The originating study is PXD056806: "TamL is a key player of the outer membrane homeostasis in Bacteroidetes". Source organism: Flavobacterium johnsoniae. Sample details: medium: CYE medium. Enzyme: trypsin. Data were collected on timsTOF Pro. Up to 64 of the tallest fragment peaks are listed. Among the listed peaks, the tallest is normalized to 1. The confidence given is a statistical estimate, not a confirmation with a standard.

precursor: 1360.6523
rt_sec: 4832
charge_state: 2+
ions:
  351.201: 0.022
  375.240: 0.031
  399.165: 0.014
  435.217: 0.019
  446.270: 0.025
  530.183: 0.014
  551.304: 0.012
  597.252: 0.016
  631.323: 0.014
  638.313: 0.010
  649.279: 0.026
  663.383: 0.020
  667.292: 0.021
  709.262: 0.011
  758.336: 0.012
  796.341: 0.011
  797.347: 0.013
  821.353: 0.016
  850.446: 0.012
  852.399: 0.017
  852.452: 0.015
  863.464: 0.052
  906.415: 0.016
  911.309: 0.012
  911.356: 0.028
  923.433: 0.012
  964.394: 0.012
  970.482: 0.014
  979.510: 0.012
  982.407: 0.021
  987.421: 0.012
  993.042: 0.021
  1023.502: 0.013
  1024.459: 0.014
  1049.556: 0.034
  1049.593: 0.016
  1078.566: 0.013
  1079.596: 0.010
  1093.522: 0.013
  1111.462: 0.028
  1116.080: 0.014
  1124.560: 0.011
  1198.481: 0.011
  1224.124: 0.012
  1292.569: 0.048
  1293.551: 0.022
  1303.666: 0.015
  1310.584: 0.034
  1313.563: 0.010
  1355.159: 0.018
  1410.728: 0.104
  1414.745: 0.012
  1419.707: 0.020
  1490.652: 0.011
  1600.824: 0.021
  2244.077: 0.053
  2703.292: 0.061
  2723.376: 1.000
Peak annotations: 1410.728 = y13; 863.464 = y8; 1292.569 = b11-H2O; 1049.556 = y10; 1310.584 = b11; 911.356 = b7; 649.279 = b5-H2O; 351.201 = y3; 1293.551 = b11-NH3; 982.407 = b8; 667.292 = b5; 663.383 = y6; 964.394 = b8-H2O; 796.341 = b6; 1490.652 = b13-H2O
First choice: TTWFMEDAQSLPTYSVAEIQAGFK
Assignment confidence: fairly high
Molecular formula: C124H182N28O39S | Calculated mass: 2719.2840 Da | Precursor error: +2.2 ppm | Cleavages seen: 9 of 23 | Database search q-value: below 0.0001 | Protein match: Cytochrome oxidase subunit III (BKM63_09295, A0A1J7CQC2) | Species: Flavobacterium johnsoniae | Measured neutral mass: 2719.290 Da | Order taken from the database: T1-M5, Q9-L11, P12-Y14, S15-V16, A17-E18, I19-A21, G22-K24